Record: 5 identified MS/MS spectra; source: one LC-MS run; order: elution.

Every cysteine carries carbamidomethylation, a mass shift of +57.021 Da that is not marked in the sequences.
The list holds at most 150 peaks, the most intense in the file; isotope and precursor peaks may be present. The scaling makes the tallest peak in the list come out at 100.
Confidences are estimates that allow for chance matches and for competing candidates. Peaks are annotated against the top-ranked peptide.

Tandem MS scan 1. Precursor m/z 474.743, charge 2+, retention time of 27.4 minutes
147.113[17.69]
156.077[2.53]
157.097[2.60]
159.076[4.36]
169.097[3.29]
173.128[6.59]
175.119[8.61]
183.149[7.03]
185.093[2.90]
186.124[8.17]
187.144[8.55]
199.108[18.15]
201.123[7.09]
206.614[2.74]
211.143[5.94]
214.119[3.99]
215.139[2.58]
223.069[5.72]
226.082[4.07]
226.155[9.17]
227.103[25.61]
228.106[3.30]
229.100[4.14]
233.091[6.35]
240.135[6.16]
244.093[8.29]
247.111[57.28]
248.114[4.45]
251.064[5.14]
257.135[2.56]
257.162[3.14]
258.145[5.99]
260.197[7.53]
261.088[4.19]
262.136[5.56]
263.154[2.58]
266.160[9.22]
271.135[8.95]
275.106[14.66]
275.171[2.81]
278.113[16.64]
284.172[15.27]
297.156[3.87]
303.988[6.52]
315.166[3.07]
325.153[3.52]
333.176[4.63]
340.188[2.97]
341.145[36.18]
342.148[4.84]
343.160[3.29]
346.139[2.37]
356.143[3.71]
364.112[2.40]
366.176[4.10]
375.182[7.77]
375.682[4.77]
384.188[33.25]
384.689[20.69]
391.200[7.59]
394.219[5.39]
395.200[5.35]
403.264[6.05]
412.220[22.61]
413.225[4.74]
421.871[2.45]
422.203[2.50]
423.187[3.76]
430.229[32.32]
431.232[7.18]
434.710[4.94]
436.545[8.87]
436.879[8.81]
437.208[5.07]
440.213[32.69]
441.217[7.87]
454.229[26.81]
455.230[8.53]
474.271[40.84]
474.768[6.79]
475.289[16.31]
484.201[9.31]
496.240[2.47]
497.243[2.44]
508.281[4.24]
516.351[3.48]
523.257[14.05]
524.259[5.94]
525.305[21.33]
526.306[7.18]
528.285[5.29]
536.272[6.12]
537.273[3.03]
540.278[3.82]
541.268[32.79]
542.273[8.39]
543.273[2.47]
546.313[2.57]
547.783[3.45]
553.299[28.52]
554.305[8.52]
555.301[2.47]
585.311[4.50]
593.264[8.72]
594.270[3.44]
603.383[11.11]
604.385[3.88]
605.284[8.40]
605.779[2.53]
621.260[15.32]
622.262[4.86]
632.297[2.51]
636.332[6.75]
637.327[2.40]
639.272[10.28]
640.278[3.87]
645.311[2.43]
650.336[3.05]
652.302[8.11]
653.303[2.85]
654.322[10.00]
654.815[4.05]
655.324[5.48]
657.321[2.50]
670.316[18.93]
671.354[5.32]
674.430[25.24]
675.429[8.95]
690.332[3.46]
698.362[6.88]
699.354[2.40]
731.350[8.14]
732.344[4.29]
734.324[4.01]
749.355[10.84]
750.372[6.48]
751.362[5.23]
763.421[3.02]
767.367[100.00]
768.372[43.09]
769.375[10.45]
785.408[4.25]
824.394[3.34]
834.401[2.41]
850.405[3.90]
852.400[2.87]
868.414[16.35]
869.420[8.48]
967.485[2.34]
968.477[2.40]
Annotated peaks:
| m/z | ion |
|---|---|
| 333.176 | y3 +KGE |
| 430.229 | y4 +P |
| 785.408 | y7 +NLQ |
| 278.113 | b2 +YN |
| 391.200 | b3 +L |
| 315.166 | y3-H2O |
| 412.220 | y4-H2O |
| 206.614 | y4-H2O(2+) |
| 540.278 | y5-H2O |
| 271.135 | y5-NH3(2+) |
| 261.088 | b2-NH3 |
| 413.225 | y4-H2O isotope |
| 431.232 | y4 isotope |
What it could be:
* YNLQPKGE (prob. 90%)
Modifications: none
Matched intensity: 9%
Probably co-isolated: LPENVTPEEQHK, 3+, precursor 474.24. Ions: y1 147.113, b2 211.143, y2 284.172, b3 340.188, b4 454.229, b5 553.299, y5 670.316, y6 767.367, y7 868.414, y8 967.485

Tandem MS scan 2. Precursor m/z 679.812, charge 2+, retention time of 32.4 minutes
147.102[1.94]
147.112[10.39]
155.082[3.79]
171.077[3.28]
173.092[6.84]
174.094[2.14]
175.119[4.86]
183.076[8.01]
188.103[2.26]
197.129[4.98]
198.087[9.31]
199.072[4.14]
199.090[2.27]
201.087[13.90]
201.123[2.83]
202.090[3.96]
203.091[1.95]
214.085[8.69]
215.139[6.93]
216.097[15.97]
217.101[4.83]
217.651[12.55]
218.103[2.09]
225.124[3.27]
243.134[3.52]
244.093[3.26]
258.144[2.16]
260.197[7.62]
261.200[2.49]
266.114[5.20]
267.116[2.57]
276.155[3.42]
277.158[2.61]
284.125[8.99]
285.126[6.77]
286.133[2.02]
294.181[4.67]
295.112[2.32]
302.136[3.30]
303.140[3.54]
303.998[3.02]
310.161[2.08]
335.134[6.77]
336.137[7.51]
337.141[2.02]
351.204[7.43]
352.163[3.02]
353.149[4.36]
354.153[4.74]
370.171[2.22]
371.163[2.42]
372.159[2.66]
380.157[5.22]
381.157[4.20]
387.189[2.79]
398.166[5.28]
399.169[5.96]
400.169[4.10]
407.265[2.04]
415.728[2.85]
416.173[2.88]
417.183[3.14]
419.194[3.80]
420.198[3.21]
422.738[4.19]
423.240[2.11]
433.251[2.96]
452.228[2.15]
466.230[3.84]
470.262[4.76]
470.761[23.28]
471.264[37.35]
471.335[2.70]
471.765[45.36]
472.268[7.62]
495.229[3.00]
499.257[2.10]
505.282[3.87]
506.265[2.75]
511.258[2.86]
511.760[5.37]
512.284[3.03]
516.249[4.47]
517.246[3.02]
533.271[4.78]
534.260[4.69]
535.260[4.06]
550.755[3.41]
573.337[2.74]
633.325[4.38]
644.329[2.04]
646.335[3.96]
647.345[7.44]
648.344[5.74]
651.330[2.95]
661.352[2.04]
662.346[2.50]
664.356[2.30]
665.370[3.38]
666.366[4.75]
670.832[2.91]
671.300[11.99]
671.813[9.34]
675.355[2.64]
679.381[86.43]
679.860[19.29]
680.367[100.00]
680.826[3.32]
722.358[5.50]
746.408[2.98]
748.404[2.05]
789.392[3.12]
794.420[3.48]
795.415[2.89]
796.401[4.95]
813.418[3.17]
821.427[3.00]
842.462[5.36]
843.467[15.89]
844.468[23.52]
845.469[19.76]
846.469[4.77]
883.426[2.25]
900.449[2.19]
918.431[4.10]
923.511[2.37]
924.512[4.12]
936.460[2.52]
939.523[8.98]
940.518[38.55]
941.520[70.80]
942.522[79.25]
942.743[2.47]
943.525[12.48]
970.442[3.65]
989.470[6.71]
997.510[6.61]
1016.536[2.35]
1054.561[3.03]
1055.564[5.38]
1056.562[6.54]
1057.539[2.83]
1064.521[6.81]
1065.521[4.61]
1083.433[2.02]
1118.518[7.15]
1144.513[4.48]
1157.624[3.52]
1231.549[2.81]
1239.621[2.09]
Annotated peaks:
| m/z | ion |
|---|---|
| 175.119 | y1 +R |
| 452.228 | y3 +NY |
| 651.330 | y5 +AQ |
| 722.358 | y6 +A |
| 821.427 | y7 +V |
| 936.460 | y8 +D |
| 1064.521 | y9 +Q |
| 295.112 | b2 +FM[+15.9949] |
| 918.431 | y8-H2O |
| 671.300 | precursor-NH3(2+) |
| 1065.521 | y9 isotope |
What it could be:
* FM[+15.9949]QDVAAQNYR (prob. 90%)
Modifications: oxidation on M2
Matched intensity: 4%

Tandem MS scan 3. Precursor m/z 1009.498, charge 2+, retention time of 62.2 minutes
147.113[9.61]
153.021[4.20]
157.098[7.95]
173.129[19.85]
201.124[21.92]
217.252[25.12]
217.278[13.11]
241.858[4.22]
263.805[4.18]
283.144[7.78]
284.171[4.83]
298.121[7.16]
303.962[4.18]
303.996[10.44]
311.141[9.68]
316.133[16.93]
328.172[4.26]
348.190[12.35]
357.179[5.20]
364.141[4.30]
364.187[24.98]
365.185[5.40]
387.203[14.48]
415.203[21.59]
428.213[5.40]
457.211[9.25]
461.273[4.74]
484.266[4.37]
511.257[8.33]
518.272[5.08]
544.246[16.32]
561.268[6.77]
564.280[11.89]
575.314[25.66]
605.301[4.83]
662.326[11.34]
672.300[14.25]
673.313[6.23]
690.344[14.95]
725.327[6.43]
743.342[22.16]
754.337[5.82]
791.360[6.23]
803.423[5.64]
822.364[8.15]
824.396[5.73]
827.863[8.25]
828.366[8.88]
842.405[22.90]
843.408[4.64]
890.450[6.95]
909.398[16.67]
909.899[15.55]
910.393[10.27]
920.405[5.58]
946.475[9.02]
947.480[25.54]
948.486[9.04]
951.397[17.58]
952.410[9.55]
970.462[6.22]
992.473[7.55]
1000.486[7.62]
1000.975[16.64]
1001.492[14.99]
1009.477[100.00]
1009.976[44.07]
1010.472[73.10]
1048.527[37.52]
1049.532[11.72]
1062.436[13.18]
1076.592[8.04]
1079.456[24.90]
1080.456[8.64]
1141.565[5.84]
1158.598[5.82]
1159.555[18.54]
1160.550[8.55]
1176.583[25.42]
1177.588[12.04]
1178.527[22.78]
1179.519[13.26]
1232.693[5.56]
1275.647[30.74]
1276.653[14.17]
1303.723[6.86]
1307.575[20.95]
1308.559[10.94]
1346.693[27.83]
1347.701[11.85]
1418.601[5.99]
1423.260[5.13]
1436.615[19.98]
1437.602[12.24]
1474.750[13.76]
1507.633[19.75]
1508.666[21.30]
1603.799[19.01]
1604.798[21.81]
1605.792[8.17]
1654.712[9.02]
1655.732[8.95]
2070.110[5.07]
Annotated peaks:
| m/z | ion |
|---|---|
| 147.113 | y1 +K |
| 348.190 | y3 +NS |
| 461.273 | y4 +L |
| 575.314 | y5 +N |
| 690.344 | y6 +D |
| 803.423 | y7 +L |
| 890.450 | y8 +S |
| 947.480 | y9 +G |
| 1048.527 | y10 +T |
| 1176.583 | y11 +Q |
| 1275.647 | y12 +V |
| 1346.693 | y13 +A |
| 1474.750 | y14 +Q |
| 1603.799 | y15 +E |
| 316.133 | b3 +SPM |
| 415.203 | b4 +V |
| 544.246 | b5 +E |
| 672.300 | b6 +Q |
| 743.342 | b7 +A |
| 842.405 | b8 +V |
| 970.462 | b9 +Q |
| 673.313 | y6-NH3 |
| 1159.555 | y11-NH3 |
| 298.121 | b3-H2O |
| 725.327 | b7-H2O |
| 824.396 | b8-H2O |
| 157.098 | a2 |
| 387.203 | a4 |
| 1000.486 | precursor-H2O(2+) |
| 1000.975 | precursor-NH3(2+) |
| 173.129 | internal-SL-CO |
| 201.124 | internal-SL |
| 357.179 | internal-VEQ |
| 428.213 | internal-VEQA |
| 457.211 | internal-PMVE |
| 843.408 | b8 isotope |
| 948.486 | y9 isotope |
| 1049.532 | y10 isotope |
| 1160.550 | y11-NH3 isotope |
| 1177.588 | y11 isotope |
| 1276.653 | y12 isotope |
| 1347.701 | y13 isotope |
| 1604.798 | y15 isotope |
| 1605.792 | y15 2nd isotope |
What it could be:
* SPMVEQAVQTGSLDNLNSK (prob. 99%)
Modifications: none
Matched intensity: 44%

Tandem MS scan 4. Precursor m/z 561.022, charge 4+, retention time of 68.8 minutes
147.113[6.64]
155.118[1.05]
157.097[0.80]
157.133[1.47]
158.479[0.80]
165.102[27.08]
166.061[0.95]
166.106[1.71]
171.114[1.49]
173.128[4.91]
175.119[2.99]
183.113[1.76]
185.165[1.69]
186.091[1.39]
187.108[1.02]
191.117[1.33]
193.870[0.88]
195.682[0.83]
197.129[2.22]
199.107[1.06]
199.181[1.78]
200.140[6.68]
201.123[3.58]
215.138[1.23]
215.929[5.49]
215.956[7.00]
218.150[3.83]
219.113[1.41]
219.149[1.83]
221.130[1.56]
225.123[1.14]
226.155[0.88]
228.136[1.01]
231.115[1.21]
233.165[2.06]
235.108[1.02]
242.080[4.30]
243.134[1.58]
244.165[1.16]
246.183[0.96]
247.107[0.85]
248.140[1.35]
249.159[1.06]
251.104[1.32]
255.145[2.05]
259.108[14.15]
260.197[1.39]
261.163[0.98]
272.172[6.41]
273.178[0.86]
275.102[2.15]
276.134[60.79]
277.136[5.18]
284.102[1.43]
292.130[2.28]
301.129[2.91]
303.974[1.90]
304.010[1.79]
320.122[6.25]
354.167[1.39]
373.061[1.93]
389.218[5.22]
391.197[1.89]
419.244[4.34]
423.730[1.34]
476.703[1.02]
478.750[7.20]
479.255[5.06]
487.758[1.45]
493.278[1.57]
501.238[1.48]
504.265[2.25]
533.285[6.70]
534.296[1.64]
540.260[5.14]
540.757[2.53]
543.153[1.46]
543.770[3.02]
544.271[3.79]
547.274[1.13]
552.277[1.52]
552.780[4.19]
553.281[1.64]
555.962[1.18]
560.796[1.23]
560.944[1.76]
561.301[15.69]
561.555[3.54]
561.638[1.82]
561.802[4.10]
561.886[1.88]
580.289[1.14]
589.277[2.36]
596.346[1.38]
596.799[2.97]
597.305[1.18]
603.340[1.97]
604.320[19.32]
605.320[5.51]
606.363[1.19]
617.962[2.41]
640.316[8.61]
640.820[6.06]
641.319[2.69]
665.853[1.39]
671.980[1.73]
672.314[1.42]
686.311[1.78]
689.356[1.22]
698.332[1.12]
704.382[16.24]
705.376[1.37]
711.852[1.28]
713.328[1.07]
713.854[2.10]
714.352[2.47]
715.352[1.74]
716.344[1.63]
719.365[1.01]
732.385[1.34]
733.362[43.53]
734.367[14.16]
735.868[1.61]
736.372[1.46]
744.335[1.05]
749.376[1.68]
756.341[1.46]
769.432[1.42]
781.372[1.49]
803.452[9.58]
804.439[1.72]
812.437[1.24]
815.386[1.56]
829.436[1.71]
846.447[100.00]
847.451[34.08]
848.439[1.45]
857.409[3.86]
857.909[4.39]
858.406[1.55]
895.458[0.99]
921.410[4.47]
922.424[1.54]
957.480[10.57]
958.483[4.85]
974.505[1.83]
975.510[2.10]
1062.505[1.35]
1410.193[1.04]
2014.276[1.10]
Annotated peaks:
| m/z | ion |
|---|---|
| 147.113 | y1 +K |
| 218.150 | y2 +A |
| 547.274 | y5 +AEE |
| 540.260 | y9(2+) |
| 596.799 | y10(2+) +I |
| 640.316 | y11(2+) +S |
| 713.854 | y12(2+) +F |
| 749.376 | y13(2+) +A |
| 857.409 | y15(2+) +SE |
| 671.980 | y17(3+) +YH |
| 228.136 | b2 +NL |
| 391.197 | b3 +Y |
| 744.335 | b6 +HSE |
| 589.277 | b15(3+) |
| 201.123 | y2-NH3 |
| 781.372 | b13-H2O(2+) |
| 200.140 | a2 |
| 540.757 | y9(2+) isotope |
| 597.305 | y10(2+) isotope |
| 640.820 | y11(2+) isotope |
| 641.319 | y11(2+) 2nd isotope |
| 672.314 | y17(3+) isotope |
| 714.352 | y12(2+) isotope |
| 857.909 | y15(2+) isotope |
| 858.406 | y15(2+) 2nd isotope |
What it could be:
* NLYHSEAFSINFRDAEEAK (prob. 90%)
Modifications: none
Matched intensity: 11%
Probably co-isolated: FQIEANFPR, 2+, precursor 561.29. Ions: y1 175.119, y2 272.172, b2 276.134, b3 389.218, y4 533.285, y5 604.320, y6 733.362, y7 846.447, y8 974.505

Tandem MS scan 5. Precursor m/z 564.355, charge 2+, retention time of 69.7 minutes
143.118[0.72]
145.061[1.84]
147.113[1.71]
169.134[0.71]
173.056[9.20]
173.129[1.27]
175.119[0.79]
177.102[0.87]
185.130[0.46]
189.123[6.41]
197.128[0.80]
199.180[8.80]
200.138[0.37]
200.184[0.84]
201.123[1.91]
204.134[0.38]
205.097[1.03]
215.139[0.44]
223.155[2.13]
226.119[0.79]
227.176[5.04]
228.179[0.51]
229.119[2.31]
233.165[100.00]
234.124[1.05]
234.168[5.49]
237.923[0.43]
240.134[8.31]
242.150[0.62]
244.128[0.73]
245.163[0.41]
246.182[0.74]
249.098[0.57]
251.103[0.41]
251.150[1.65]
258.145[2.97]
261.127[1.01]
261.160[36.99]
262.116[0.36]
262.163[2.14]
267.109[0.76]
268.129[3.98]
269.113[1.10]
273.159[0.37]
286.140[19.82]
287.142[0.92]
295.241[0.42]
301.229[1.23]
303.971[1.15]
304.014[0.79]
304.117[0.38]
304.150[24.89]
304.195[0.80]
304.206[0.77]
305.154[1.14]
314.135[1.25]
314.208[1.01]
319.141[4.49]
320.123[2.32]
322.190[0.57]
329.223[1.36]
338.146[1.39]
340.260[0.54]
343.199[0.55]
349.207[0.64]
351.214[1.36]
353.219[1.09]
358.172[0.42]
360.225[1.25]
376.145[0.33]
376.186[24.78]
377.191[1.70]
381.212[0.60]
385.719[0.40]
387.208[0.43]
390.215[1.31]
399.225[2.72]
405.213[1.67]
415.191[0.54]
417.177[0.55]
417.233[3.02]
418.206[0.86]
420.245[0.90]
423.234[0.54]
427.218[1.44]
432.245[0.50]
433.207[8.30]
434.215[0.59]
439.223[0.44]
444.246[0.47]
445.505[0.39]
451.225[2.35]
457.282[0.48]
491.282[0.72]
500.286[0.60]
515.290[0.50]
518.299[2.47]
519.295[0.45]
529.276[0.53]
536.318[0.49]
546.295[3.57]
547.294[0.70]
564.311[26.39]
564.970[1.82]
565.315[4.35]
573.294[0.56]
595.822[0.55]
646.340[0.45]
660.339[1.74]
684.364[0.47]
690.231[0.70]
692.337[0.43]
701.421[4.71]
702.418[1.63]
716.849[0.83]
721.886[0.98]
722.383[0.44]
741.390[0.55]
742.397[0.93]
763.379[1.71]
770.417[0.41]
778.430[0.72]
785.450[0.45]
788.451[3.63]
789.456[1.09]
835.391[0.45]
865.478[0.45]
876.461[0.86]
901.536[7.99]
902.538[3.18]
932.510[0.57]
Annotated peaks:
| m/z | ion |
|---|---|
| 147.113 | y1 +K |
| 349.207 | y3 +TT |
| 420.245 | y4 +A |
| 491.282 | y5 +A |
| 701.421 | y7 +PL |
| 351.214 | y7(2+) |
| 788.451 | y8 +S |
| 901.536 | y9 +L |
| 227.176 | b2 +II |
| 340.260 | b3 +L |
| 199.180 | a2 |
| 200.184 | a2 isotope |
| 228.179 | b2 isotope |
| 789.456 | y8 isotope |
| 902.538 | y9 isotope |
What it could be:
* IILSPLAATTK (prob. 90%)
Modifications: none
Matched intensity: 10%

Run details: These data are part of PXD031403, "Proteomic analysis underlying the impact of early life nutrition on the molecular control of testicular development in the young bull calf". Source species: Bos taurus. Conditions of this sample: material: testes parenchyma. The protease used was trypsin. Fragment spectra were generated by HCD and measured on Q Exactive.